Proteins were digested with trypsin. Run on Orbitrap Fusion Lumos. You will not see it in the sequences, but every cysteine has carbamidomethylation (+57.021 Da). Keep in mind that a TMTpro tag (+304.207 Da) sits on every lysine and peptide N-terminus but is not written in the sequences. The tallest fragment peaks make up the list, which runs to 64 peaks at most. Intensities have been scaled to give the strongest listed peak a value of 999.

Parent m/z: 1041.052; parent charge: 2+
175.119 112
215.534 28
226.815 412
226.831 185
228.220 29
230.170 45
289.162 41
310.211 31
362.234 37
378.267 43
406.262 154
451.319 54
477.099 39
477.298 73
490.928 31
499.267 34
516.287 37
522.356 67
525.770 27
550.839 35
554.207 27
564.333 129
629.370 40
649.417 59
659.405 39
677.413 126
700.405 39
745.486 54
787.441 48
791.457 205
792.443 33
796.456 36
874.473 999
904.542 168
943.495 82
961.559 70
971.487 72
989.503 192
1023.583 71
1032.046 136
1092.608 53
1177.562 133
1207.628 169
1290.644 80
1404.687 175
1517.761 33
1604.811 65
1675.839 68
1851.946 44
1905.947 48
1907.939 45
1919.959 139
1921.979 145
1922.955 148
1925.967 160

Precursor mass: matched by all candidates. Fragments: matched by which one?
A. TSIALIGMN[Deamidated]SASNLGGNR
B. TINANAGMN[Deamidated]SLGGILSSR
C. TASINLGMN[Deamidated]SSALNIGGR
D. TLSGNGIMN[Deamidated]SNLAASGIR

Answer: C
For the b and y ions, the match counts are 7 for A, 3 for B, 23 for C and 3 for D.

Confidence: almost certain, 99%
Peak identities: 874.47 y9+, 791.46 b5+, 989.50 y10+, 1404.69 y14+, 1207.63 b9+, 904.54 b6+, 406.26 b1+, 1032.05 parent-H2O++, 1177.56 y12+, 564.33 b3+, 677.41 b4+, 175.12 y1+, 1290.64 y13+, 477.30 b2+, 971.49 y10-H2O+, 961.56 b7+, 1675.84 y17+, 1604.81 y16+, 649.42 a4+, 1092.61 b8+, 787.44 y8+, 378.27 a1+, 289.16 y3+, 629.37 y6+, 700.41 y7+, 659.41 b4-H2O+, 516.29 y5+, 499.27 y5-NH3+, 1517.76 y15+